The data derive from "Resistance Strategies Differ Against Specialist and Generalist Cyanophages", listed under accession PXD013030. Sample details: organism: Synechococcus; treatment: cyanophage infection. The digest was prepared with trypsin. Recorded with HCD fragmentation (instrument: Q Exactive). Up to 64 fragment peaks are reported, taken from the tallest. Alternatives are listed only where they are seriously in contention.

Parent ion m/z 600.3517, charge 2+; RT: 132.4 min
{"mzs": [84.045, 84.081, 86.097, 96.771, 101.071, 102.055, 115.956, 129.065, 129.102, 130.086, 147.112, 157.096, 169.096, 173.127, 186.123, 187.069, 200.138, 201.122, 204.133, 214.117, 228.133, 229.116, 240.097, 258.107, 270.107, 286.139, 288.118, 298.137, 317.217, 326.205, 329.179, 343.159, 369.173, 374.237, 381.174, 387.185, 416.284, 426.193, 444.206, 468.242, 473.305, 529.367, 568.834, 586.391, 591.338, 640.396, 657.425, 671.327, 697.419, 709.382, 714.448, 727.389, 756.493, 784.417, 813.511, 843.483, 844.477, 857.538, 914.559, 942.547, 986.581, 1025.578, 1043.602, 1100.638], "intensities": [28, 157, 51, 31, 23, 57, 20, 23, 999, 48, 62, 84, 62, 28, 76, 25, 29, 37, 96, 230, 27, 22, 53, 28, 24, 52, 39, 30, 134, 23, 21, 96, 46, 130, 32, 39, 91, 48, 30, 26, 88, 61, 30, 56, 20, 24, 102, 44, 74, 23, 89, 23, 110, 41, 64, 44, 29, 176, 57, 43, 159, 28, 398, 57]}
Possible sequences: {"[+57.0215]-EVISQLVGAVK": 0.90}
Molecular formula: C53H94N14O17 | Intensity explained: 44% | Backbone bonds with an ion: 8 of 10 | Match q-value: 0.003 | Neutral mass: 1198.689 Da | Order not fixed by the main ion series: I3-S4, A9-V10
Matched peaks: 84.045 imm. E-H2O, 84.081 imm. K-NH3, 86.097 imm. L/I, 101.071 imm. Q, 102.055 imm. E, 129.102 y1-H2O, 130.086 y1-NH3, 147.112 y1, 187.069 b1, 286.139 b2, 317.217 y3, 374.237 y4, 468.242 b4-H2O, 473.305 y5, 586.391 y6, 591.338 p-H2O²⁺, 697.419 y7-NH3, 709.382 b6-H2O, 714.448 y7, 727.389 b6, 914.559 y9